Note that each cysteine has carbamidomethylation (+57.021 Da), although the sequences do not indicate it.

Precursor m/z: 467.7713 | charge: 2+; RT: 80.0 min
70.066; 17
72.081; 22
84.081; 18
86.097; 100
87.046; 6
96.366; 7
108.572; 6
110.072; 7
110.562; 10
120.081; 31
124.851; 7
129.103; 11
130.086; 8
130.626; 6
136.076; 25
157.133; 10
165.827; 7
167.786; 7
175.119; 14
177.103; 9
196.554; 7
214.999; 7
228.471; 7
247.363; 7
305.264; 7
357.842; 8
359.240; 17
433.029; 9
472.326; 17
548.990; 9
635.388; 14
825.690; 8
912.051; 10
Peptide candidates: {"ADLYILAR": 0.98}
Modified residues: none
Chemical formula: C43H71N11O12
Monoisotopic mass: 933.5284 Da
Precursor error: -0.3 ppm
Share of listed intensity explained: 41%
Order not shown by the fragments: A1-L3, L6-A7
Peak annotations: 86.097 is imm. L/I; 136.076 is imm. Y; 359.240 is y3; 472.326 is y4; 175.119 is y1; 635.388 is y5

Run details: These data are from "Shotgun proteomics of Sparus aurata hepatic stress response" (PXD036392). Source organism: Sparus aurata. Experimental condition: material: liver; trial: overcrowding; time: 54 days. The sample was digested using trypsin. MS instrument: Q Exactive.